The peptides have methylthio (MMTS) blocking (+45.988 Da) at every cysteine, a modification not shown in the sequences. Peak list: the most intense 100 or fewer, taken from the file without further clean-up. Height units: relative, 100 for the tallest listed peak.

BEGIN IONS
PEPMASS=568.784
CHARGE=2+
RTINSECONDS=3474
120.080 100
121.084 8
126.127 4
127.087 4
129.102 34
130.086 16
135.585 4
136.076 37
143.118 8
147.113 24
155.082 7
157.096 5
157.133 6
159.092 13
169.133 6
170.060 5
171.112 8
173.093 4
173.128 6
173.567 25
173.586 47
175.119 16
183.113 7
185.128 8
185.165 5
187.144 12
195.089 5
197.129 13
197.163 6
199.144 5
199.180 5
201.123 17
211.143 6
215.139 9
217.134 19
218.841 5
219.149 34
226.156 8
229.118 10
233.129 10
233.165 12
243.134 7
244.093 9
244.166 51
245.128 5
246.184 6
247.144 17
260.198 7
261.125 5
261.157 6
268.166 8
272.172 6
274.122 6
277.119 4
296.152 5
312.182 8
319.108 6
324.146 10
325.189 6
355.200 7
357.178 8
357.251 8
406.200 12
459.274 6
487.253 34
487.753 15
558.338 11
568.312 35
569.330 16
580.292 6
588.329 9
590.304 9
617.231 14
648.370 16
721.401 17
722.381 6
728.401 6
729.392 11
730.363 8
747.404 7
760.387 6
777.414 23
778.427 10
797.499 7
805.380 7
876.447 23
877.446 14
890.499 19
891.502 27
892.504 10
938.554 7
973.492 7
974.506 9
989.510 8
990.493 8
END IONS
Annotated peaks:
immonium F	120.080
immonium F isotope	121.084
y1-18	129.102
y1-17	130.086
immonium Y	136.076
y1	147.113
y2-18	226.156
a2	233.129
y2	244.166
b2	261.125
internal NEL	357.178
y3	357.251
y8^2+	487.253
y8^2+ isotope	487.753
y7	876.447
y7 isotope	877.446
y8	973.492
Top hit: YPFENELPK [highly likely]
Mods: none
Calculated mass: 1135.5550 Da
Matched intensity: 33%
Species: Mus musculus
Observed mass: 1135.553 Da
Order not shown by the fragments: F3-E6

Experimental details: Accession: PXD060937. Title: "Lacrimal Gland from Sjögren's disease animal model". The sample derives from Mus musculus. The study compares the lacrimal gland proteome of a mouse model of Sjögren's disease and aqueous-deficient dry eye with wild-type control mice. Lacrimal glands from 38-week-old male NOD-derived NOR/LtJ mice and age- and sex-matched BALB/c controls were analysed by label-free quantitative proteomics. Experimental condition: material: lacrimal gland; strain: BALB/c; health: healthy control; time: 38 weeks of age; extract: urea lysate, S-Trap tryptic digest. Enzyme: trypsin. Measured on Orbitrap Fusion ETD (HCD).